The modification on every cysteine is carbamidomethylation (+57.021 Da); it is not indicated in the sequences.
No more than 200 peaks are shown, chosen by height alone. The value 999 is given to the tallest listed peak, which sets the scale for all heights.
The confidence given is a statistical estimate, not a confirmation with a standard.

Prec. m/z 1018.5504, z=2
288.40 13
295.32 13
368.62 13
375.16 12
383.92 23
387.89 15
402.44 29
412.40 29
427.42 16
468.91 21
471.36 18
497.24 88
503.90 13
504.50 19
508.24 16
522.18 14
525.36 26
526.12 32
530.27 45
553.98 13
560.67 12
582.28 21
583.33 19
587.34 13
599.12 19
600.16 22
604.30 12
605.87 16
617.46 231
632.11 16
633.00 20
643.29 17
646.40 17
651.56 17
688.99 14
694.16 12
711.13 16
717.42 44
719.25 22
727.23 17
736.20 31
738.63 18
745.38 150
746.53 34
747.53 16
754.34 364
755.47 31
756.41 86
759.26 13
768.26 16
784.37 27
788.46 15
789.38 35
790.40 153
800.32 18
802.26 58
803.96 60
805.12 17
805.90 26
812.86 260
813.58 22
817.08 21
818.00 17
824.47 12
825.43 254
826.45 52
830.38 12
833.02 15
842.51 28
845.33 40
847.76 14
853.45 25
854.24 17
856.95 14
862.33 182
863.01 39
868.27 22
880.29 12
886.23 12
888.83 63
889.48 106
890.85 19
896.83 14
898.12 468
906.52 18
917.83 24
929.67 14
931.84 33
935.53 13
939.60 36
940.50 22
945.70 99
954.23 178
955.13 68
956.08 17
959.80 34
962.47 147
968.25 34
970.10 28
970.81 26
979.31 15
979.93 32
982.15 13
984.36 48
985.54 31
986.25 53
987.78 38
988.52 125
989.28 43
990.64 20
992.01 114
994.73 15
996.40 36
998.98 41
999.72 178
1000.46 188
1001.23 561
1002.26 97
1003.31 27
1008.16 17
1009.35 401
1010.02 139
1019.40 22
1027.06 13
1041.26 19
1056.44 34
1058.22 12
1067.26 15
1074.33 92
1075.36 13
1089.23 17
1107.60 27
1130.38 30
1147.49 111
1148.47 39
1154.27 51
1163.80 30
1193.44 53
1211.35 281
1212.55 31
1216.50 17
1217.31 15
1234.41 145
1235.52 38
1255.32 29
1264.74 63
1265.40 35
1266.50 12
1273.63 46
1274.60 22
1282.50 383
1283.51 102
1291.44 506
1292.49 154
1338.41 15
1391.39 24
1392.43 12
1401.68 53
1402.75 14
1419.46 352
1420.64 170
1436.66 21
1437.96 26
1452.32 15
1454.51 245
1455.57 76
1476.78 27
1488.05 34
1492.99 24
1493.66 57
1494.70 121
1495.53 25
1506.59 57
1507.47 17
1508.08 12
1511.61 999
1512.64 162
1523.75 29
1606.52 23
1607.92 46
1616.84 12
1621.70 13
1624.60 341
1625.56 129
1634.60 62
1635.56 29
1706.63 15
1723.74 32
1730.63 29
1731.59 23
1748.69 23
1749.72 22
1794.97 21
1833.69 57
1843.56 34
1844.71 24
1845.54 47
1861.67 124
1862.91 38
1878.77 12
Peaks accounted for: 530.27 [y4]; 754.34 [y6 +HS]; 825.43 [y7 +A]; 962.47 [y8 +H]; 1147.49 [y10 +QG]; 1234.41 [y11 +S]; 1291.44 [y12 +G]; 1454.51 [y13 +Y]; 1511.61 [y14 +G]; 756.41 [y14^2]; 1624.60 [y15 +I]; 812.86 [y15^2]; 1723.74 [y16 +V]; 862.33 [y16^2]; 898.12 [y17^2 +A]; 954.23 [y18^2 +I]; 525.36 [b5]; 582.28 [b6 +G]; 745.38 [b7 +Y]; 802.26 [b8 +G]; 889.48 [b9 +S]; 1074.33 [b11 +QG]; 1211.35 [b12 +H]; 1282.50 [b13 +A]; 1419.46 [b14 +H]; 1506.59 [b15 +S]; 1634.60 [b16 +Q]; 1748.69 [b17 +N]; 1861.67 [b18 +L]; 600.16 [y5-NH3]; 736.20 [y6-H2O]; 1130.38 [y10-NH3]; 1436.66 [y13-H2O]; 1493.66 [y14-H2O]; 784.37 [b8-H2O]; 1000.46 [b10-NH3]; 1056.44 [b11-H2O]; 1193.44 [b12-H2O]; 1265.40 [b13-NH3]; 1401.68 [b14-H2O]; 1730.63 [b17-H2O]; 497.24 [a5]; 717.42 [a7]; 617.46 [y5 or y11^2]; 1009.35 [precursor-H2O^2]; 746.53 [b7+i]; 755.47 [y6+i]; 826.45 [y7+i]; 1075.36 [b11+i]; 1148.47 [y10+i]; 1212.55 [b12+i]; 1235.52 [y11+i]; 1266.50 [b13-NH3+i]; 1283.51 [b13+i]; 1292.49 [y12+i]; 1402.75 [b14-H2O+i]; 1420.64 [b14+i]; 1455.57 [y13+i]; 1507.47 [b15+i]; 1512.64 [y14+i]; 1625.56 [y15+i]; 1635.56 [b16+i]; 1749.72 [b17+i]
Assignment: KIAVIGYGSQGHAHSQNLR
Probability: 99%
Modified residues: none; Elemental formula: C88H142N30O26; Precursor error: +7.4 ppm; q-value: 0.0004; Source protein: Ketol-acid reductoisomerase (NADP(+)) (ilvC, A0A2T5IKW6); Stretches of unproven order: Q10-G11

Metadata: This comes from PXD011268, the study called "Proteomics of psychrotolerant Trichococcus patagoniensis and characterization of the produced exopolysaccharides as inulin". Sample organism: Trichococcus patagoniensis. Recorded for this sample: strain: DSM 18806T; material: cells; treatment: growth at 0 °C; extract: French press lysate, in-gel tryptic digest; fraction: gel slice c. Digestion of the proteins employed trypsin. The fragmentation method was CID, and the measurements were made on LTQ Orbitrap. The fragment scans are low resolution (about ±0.5 m/z).